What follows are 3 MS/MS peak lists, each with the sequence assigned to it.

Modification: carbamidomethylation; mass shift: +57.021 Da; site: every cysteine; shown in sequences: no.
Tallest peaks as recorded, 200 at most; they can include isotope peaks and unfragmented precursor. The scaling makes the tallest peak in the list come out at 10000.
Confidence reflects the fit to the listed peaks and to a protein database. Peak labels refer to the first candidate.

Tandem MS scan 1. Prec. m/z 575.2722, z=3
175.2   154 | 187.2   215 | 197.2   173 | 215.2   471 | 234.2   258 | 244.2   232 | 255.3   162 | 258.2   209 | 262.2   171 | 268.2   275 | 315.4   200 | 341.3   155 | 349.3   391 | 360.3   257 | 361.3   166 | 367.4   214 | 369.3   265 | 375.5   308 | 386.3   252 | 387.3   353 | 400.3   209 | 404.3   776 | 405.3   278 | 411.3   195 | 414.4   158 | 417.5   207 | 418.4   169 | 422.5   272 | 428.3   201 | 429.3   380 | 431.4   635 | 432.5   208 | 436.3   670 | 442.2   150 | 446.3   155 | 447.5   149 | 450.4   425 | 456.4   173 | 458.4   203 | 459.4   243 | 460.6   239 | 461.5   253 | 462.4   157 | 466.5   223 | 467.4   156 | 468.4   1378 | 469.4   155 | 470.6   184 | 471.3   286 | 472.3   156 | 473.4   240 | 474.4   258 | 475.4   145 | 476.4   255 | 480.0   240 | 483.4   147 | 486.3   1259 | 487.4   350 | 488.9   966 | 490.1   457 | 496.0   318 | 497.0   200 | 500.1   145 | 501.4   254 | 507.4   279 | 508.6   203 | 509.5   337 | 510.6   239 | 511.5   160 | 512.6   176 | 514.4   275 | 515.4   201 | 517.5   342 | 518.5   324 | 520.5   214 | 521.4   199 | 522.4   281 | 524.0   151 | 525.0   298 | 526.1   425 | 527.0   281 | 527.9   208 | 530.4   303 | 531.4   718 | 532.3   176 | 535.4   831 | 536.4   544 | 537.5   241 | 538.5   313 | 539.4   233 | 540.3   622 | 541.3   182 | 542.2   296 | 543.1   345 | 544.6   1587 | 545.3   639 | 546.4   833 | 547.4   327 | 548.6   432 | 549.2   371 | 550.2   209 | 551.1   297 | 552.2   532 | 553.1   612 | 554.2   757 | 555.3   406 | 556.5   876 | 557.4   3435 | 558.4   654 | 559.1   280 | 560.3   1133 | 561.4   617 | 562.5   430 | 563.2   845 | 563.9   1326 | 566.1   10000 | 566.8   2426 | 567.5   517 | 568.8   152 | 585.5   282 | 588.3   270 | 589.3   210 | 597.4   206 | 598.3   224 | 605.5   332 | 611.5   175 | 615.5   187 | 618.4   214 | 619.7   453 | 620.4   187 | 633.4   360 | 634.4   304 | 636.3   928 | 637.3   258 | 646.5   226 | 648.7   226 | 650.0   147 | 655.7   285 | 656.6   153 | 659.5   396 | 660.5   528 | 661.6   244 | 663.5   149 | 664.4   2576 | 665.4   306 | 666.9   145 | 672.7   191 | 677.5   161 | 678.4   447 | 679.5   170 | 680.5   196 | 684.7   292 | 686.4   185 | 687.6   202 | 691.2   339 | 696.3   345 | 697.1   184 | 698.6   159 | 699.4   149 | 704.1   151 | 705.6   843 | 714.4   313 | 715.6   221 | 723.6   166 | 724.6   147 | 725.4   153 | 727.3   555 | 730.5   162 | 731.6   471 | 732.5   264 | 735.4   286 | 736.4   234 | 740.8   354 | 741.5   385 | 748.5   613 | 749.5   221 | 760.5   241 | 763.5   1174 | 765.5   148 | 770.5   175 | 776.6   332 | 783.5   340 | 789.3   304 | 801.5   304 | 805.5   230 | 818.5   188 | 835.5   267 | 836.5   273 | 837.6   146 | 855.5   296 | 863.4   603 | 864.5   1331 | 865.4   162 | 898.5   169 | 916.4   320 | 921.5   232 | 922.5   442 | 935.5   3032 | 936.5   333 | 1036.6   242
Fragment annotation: y12-H2O^2 664.4, y10^2 544.6, y5-H2O 468.4, y5 486.3, b9^2 488.9, b6 636.3, b13^2 705.6, b10^2 546.4, y8 863.4, y4 429.3, y6 633.4, y5 M+1 487.4, b6 M+1 637.3, y5-H2O M+1 469.4
Best candidate: LAHGQEPQDDFGNAPK
Probability correct: 0.99
Chemical formula: C74H110N22O26
Stretches of unproven order: L1-E6, P7-Q8, A14-K16

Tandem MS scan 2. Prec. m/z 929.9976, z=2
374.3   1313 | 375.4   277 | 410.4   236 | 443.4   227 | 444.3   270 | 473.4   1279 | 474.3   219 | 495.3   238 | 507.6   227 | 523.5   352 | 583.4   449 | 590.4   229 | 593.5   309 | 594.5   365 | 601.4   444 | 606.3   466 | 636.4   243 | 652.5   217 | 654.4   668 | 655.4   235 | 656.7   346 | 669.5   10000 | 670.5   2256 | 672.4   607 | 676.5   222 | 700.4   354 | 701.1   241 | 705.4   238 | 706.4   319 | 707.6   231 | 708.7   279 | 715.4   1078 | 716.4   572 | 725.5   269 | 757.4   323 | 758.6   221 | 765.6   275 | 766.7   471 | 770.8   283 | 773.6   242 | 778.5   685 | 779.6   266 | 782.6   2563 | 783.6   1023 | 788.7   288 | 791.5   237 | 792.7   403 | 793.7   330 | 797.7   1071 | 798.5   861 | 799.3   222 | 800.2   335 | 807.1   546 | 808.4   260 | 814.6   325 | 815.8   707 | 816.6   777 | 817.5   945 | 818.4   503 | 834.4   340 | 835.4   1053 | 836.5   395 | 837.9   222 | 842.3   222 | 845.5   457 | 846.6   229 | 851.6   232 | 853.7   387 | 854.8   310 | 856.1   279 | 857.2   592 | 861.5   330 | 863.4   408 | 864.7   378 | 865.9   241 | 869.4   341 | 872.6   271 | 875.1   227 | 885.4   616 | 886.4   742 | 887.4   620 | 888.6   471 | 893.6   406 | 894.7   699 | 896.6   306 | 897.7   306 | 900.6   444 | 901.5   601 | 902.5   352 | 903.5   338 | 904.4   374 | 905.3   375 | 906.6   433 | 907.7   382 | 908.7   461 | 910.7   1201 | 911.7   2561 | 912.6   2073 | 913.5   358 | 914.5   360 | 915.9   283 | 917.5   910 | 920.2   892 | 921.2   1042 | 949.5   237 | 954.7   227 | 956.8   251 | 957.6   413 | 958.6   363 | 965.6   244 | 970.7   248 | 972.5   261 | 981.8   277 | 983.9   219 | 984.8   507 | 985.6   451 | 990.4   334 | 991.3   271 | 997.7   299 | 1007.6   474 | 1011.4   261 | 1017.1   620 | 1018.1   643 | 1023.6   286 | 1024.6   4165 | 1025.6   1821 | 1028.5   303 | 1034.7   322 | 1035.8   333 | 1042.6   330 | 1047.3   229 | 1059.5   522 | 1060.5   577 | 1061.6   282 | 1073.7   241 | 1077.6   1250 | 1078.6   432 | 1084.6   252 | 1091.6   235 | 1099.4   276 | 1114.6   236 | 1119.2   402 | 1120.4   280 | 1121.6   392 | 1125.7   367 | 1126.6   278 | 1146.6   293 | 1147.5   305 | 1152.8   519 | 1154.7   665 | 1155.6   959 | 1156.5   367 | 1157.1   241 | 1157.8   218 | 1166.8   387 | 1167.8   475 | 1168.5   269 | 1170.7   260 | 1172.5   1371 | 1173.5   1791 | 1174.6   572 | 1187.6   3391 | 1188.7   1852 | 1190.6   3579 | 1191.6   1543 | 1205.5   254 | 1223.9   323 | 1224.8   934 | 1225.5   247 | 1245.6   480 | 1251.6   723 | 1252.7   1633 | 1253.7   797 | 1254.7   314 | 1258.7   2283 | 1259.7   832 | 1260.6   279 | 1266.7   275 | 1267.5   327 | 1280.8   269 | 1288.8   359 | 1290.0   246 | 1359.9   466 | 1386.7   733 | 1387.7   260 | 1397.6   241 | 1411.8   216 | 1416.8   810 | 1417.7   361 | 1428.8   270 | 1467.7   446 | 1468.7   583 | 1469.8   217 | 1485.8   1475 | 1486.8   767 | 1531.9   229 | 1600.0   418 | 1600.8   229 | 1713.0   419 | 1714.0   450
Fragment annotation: y6 669.5, y9 1024.6, b11 1190.6, y10 1187.6, y7 782.6, y11 1258.7, y6 M+1 670.5, y10 M+1 1188.7, y9 M+1 1025.6, b11-NH3 1173.5, b11 M+1 1191.6, b14 1485.8, b11-H2O 1172.5, y3 374.3, y4 473.4, b10 1077.6, y8 910.7, b8 835.4, prec-H2O^2 921.2, y7 M+1 783.6, b8-H2O 817.5, y11 M+1 1259.7, y13 1416.8, b14 M+1 1486.8, b13 1386.7, b7-H2O 654.4, b7 672.4, b14-NH3 1468.7, b10-NH3 1060.5, b11-NH3 M+1 1174.6, b10-H2O 1059.5, b8-H2O M+1 818.4, y12 1359.9, b16 M+1 1714.0, b6-H2O 583.4, b6 601.4, b10 M+1 1078.6, b16 1713.0, y8-NH3 893.6, b8 M+1 836.5, y13 M+1 1417.7, b10-NH3 M+1 1061.6, y3 M+1 375.4, y7-NH3 765.6, b13 M+1 1387.7, y10-NH3 1170.7, b9 949.5, b7-H2O M+1 655.4, y14 1531.9, y4 M+1 474.3, y6-NH3 652.5, b14-NH3 M+1 1469.8
Best candidate: LDVDGTAYNQLPVVNIK
Probability correct: 0.99
Chemical formula: C83H135N21O27
Stretches of unproven order: L1-V3, P12-V13, N15-I16

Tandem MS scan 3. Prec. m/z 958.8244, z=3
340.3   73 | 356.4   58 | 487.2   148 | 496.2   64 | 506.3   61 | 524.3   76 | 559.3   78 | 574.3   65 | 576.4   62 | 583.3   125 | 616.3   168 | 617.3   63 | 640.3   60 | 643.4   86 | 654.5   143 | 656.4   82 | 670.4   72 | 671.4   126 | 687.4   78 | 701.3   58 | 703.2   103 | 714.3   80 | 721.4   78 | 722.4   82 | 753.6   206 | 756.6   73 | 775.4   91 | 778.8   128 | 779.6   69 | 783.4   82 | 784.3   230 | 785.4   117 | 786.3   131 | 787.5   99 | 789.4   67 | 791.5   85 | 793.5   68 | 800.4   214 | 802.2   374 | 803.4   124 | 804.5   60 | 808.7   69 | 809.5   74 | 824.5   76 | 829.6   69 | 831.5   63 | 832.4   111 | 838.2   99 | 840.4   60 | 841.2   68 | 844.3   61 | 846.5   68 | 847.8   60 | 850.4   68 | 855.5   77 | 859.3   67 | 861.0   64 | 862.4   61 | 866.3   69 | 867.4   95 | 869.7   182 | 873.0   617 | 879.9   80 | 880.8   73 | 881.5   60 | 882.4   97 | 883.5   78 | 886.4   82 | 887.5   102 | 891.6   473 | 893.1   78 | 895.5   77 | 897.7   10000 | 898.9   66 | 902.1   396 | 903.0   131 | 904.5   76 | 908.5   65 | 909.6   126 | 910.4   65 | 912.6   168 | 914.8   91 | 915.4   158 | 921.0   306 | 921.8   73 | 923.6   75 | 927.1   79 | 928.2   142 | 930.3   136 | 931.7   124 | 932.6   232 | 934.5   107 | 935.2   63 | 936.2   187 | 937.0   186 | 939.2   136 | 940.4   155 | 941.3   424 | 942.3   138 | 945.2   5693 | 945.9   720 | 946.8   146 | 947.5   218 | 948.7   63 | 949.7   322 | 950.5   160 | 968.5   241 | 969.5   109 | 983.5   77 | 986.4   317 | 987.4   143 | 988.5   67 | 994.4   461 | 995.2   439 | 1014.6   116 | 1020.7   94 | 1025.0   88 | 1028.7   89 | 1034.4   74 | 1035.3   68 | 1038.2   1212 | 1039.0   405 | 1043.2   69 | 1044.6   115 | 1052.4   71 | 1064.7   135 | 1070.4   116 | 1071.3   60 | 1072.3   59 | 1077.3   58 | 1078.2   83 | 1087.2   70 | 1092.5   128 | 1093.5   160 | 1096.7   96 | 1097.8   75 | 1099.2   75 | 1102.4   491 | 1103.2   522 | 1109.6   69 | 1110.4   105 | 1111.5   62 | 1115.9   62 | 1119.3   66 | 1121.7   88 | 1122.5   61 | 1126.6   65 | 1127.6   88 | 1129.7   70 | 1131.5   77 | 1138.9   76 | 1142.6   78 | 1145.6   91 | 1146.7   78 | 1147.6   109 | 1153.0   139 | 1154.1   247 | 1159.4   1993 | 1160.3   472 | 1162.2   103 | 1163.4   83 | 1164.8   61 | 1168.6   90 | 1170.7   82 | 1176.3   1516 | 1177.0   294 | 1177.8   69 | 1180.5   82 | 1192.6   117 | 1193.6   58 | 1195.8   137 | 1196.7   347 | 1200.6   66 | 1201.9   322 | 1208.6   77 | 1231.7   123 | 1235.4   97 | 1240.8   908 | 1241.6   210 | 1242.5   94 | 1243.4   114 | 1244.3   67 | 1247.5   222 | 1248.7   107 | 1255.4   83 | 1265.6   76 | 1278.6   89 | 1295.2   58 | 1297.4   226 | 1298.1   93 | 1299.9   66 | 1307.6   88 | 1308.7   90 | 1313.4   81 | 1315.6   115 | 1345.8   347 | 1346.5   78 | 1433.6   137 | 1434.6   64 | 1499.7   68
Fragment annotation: y24^3 897.7, y17^2 945.2, y21^2 1176.3, y19^2 1038.2, y22^2 1240.8, y20^2 1102.4, y18^2 994.4, y24^2 1345.8, b9 986.4, b9-H2O 968.5, y23^2 1297.4, b18-H2O^2 947.5, b7 800.4, b9 M+1 987.4, b9-H2O M+1 969.5
Best candidate: LAPIEFESVPENIQSGVTIETEDTKK
Probability correct: 0.90
Chemical formula: C126H204N30O46
Organism: Magallana gigas
Stretches of unproven order: L1-A2, P10-K26

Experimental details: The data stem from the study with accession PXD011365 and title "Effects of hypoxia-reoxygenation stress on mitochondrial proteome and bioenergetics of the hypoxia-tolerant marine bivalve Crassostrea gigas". Species sampled: Magallana gigas. Peptides were generated by digestion with trypsin. Low-resolution MS/MS; allow 0.5 m/z on fragment masses.